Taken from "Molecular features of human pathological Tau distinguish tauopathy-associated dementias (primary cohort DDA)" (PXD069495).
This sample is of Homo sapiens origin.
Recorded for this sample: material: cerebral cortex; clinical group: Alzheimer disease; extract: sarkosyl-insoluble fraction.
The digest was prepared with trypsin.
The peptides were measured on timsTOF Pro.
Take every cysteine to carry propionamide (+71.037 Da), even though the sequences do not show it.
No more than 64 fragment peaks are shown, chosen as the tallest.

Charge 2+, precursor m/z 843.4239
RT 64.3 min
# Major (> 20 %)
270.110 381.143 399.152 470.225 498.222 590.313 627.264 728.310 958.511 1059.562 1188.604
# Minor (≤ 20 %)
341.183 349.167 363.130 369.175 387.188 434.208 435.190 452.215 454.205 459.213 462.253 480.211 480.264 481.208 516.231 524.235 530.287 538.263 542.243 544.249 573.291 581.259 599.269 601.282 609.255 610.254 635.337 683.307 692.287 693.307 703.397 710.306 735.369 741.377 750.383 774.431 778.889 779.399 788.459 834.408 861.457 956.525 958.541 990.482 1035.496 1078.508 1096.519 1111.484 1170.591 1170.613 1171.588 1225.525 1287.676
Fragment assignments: y2 +CR (349.17), y3 +I (462.25), y4 +Q (590.31), y5 +I (703.40), y6 +A (774.43), y7 +S (861.46), y8 +P (958.51), y9 +T (1059.56), y9 2+ (530.29), y10 +E (1188.60), y11 +V (1287.68), y13 2+ +PD (750.38), y14 2+ +G (778.89), b4 (399.15), b5 +V (498.22), b6 +E (627.26), b7 +T (728.31), b11 (1096.52), y10-H2O (1170.59), y10-NH3 (1171.59), y11-H2O 2+ (635.34), y13-H2O 2+ (741.38), b4-H2O (381.14), b5-H2O (480.21), b6-H2O (609.26), b7-H2O (710.31), b11-H2O (1078.51), a5 (470.23), a6 (599.27), precursor-H2O 2+ (834.41), GPD internal (270.11), GPDV internal (369.18)
Peptide call: [+42.0106]-SGPDVETPSAIQICR (90%)
Chemical formula: C70H116N20O26S
Error: +14.4 ppm
Backbone bonds with an ion: 12 of 14
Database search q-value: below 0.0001
Precursor neutral mass: 1684.833 Da
Residues the ladder does not order: P3-D4, C14-R15